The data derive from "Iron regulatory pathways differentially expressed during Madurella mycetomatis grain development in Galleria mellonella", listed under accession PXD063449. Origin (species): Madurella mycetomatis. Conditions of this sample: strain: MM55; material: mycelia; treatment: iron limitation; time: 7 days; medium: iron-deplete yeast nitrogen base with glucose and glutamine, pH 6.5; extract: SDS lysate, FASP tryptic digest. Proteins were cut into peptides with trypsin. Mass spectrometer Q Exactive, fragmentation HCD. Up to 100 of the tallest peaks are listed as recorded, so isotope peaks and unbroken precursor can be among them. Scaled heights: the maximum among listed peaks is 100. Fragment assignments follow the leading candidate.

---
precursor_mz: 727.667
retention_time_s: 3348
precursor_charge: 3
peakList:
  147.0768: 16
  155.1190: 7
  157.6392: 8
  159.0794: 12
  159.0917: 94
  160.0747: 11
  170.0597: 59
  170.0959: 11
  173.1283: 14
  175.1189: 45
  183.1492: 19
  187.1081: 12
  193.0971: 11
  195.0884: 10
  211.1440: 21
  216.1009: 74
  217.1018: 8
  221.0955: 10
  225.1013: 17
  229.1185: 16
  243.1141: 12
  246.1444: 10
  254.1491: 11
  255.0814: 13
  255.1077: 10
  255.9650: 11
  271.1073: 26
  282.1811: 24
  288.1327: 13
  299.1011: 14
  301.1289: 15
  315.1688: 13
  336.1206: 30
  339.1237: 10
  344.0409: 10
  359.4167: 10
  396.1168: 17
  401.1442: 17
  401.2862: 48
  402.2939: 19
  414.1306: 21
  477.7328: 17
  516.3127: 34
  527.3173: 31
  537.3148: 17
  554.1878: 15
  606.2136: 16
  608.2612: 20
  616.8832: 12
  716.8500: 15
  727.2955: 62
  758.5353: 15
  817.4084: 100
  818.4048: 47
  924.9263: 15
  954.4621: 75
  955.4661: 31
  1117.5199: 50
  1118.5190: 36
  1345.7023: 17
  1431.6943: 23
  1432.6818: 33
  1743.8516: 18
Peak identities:
175.1189,y1
401.2862,y3
516.3127,y4
817.4084,y7
954.4621,y8
477.7328,y8²⁺
1117.5199,y9
1431.6943,y13
924.9263,y17-NH3²⁺
288.1327,a2
336.1206,DGY internal
159.0917,immonium W
818.4048,y7+i
955.4661,y8+i
1118.5190,y9+i
Proposed peptide: WEDGYVSGAVYHGEDDLLR (confidence 0.90)
Formula: C97H137N25O33
Monoisotopic mass: 2179.9811 Da
Intensity explained: 43%
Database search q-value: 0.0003
From protein: sphinganine-1-phosphate aldolase (MMYC01_202354, A0A175W925)
Position in protein: 141-159
Residues the ladder does not order: W1-V6, S7-V10, G13-D15